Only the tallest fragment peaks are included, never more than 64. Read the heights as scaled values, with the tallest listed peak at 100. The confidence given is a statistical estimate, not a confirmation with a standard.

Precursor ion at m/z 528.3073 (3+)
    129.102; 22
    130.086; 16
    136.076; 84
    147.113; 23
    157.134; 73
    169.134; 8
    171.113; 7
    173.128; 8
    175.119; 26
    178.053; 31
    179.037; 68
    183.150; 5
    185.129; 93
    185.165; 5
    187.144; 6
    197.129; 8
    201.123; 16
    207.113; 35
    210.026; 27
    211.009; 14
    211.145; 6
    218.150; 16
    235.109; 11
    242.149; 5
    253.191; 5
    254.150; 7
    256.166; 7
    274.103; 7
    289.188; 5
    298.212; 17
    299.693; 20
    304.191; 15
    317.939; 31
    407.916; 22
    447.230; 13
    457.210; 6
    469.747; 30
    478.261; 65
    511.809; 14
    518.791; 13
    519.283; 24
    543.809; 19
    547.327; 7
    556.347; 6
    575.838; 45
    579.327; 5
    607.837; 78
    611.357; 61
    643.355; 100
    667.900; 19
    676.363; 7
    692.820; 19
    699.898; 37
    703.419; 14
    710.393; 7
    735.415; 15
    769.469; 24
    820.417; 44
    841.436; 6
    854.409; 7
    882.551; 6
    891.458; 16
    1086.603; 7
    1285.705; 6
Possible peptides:
  IAIAGAGM[Oxidation]IGRPGIAAK [0.99]
Formula: C69H123N21O19S
Precursor mass error: -1.5 ppm
Share of listed intensity explained: 52%
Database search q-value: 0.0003
Taxon: Synechocystis sp.
Neutral mass: 1581.900 Da
Residues the ladder does not order: G7-M8, G10-R11, P12-I14
Annotated peaks:
129.102  y1-H2O+
130.086  y1-NH3+
147.113  y1+
157.134  a2+
185.129  b2+
201.123  y2-NH3+
218.150  y2+
242.149  internal-IAG
256.166  internal-AIA
289.188  y3+
298.212  b3+
511.809  y11-CH4SO++
543.809  y11++
547.327  y12-CH4SO++
556.347  y6+
575.838  y13-CH4SO++
579.327  y12++
607.837  y13++
611.357  y14-CH4SO++
643.355  y14++
667.900  y15-CH4SO++
699.898  y15++
703.419  y16-CH4SO++
710.393  b16-NH3++
735.415  y16++
769.469  y8+
882.551  y9+
1086.603  y11+
1285.705  y14+

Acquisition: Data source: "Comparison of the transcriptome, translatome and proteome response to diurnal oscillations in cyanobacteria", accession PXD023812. Organism: Synechocystis sp. PCC 6803 substr. GT-I. enzyme=trypsin. MS/MS on Q Exactive HF, fragmentation by HCD.